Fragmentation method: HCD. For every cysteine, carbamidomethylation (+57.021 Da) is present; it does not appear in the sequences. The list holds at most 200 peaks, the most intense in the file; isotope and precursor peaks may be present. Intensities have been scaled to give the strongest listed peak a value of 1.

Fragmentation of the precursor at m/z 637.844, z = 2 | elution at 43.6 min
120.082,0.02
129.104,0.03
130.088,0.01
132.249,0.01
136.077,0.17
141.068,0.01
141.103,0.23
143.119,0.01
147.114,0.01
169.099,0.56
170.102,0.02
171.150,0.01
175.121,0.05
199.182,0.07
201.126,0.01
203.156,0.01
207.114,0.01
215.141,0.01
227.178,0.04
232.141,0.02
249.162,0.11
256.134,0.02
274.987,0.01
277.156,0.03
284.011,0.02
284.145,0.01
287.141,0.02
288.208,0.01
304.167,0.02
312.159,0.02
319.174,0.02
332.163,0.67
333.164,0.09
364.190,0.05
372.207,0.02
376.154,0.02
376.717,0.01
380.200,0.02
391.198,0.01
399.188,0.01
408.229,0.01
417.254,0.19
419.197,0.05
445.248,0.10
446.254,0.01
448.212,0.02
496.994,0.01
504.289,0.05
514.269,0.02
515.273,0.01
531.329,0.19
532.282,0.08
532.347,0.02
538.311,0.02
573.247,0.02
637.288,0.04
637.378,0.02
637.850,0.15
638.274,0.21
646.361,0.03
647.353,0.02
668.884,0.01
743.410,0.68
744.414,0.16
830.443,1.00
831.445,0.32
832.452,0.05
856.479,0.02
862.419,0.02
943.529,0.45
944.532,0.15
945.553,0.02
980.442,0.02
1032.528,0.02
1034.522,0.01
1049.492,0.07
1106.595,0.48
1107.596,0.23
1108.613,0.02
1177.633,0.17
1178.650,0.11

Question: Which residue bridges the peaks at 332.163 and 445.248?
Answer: Delta = 113.085; match: leucine or isoleucine (L/I) (residue mass 113.084).

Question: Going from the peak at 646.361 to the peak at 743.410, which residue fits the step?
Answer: The separation is 97.049, consistent with proline (P) at residue mass 97.053.

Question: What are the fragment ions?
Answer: 136.077 Imm-Y, 141.103 a2, 169.099 b2, 170.102 b2+i, 175.121 y1, 201.126 internal IS, 232.141 y2, 249.162 internal YI-CO, 277.156 internal YI, 304.167 a3, 312.159 internal PDV, 319.174 y3, 332.163 b3, 333.164 b3+i, 364.190 internal YIS, 372.207 y7(2+), 399.188 internal SPDV, 417.254 a4, 445.248 b4, 446.254 b4+i, 504.289 a5, 514.269 b5-H2O, 531.329 y5, 532.282 b5, 637.850 p(2+), 646.361 y6, 743.410 y7, 744.414 y7+i, 830.443 y8, 831.445 y8+i, 832.452 y8+2i, 943.529 y9, 944.532 y9+i, 1106.595 y10, 1107.596 y10+i, 1177.633 y11

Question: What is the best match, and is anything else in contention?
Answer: PAYISPDVLSGR [99%]

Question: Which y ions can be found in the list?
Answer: y1, y2, y3, y5, y6, y7, y8, y9, y10 and y11.

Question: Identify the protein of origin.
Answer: Serine/threonine-protein kinase 40 (STK40, Q8N2I9), residues 237 to 248.

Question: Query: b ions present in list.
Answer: b2, b3, b4 and b5.

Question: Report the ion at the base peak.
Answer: You are looking at y8 at m/z 830.443, which corresponds to the last 8 residues (SPDVLSGR), charge 1+.